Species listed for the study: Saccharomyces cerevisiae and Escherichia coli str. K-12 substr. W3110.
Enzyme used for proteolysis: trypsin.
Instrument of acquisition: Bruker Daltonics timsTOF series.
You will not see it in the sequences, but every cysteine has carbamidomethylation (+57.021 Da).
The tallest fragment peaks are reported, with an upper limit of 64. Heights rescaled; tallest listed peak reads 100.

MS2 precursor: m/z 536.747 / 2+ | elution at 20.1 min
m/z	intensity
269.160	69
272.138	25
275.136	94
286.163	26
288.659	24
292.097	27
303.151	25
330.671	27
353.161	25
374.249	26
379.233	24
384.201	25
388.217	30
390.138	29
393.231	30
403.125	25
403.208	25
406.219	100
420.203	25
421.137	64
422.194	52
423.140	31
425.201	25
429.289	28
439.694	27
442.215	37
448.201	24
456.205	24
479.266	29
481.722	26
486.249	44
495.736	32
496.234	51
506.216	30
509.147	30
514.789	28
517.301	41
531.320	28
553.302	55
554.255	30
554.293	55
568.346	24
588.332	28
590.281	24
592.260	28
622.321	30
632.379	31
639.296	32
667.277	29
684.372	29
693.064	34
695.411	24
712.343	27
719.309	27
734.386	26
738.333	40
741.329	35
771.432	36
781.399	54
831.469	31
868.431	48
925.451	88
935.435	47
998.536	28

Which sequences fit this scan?
M(ox)GSEVFHHL
How sure: confident

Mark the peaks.
269.160 [y2], 292.097 [b3], 384.201 [internal VFH], 403.125 [b4-H2O], 406.219 [y3], 421.137 [b4], 422.194 [internal FHH], 456.205 [b5-CH4SO], 667.277 [b6], 781.399 [y6], 868.431 [y7], 925.451 [y8]

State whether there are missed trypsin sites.
No missed sites.

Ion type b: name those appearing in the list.
b3, b4 and b6.

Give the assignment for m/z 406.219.
Peak at m/z 406.219, assigned y3: the last 3 residues (HHL), charge 1+.

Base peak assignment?
mz=406.219; ion=y3; description=the last 3 residues (HHL), charge 1+